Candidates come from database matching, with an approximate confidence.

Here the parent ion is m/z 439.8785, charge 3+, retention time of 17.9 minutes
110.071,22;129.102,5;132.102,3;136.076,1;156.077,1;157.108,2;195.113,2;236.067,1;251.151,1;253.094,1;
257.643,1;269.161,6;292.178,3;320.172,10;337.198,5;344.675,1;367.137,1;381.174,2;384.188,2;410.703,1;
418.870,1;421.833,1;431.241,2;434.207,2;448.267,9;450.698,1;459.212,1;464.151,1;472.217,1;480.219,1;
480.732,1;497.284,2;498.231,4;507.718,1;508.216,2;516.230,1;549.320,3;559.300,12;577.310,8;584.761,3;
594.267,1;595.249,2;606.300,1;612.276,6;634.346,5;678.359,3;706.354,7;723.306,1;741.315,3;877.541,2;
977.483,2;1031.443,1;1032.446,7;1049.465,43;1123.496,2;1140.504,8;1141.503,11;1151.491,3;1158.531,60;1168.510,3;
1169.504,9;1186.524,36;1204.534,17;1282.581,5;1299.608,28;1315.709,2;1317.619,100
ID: RYKEENNDHL 99%
Modified residues: none
Formula: C55H84N18O20
Mass error: +2.1 ppm
Cleavages seen: 8 of 9
Protein's organism: Homo sapiens
Residues whose order the peaks leave open: R1-Y2
Peak annotations:
- 110.071: imm H
- 132.102: y1+
- 136.076: imm Y
- 251.151: y2-H2O+
- 253.094: internal DH
- 269.161: y2+
- 292.178: a2+
- 320.172: b2+
- 344.675: b5-H2O++
- 367.137: internal NDH
- 384.188: y3+
- 410.703: b6++
- 431.241: b3-NH3+
- 434.207: precursor-NH3+++
- 448.267: b3+
- 459.212: b7-NH3++
- 480.219: y4-H2O+
- 498.231: y4+
- 516.230: b8-H2O++
- 559.300: b4-H2O+
- 577.310: b4+
- 584.761: b9-H2O++
- 594.267: y5-H2O+
- 595.249: y5-NH3+
- 612.276: y5+
- 678.359: a5+
- 706.354: b5+
- 723.306: y6-H2O+
- 741.315: y6+
- 1032.446: b8-NH3+
- 1049.465: b8+
- 1158.531: a9+
- 1168.510: b9-H2O+
- 1169.504: b9-NH3+
- 1186.524: b9+
- 1317.619: precursor+

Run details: Species: Homo sapiens. Was there a digestion step? No, the peptides were measured without protease treatment. Data were collected on Orbitrap Ascend.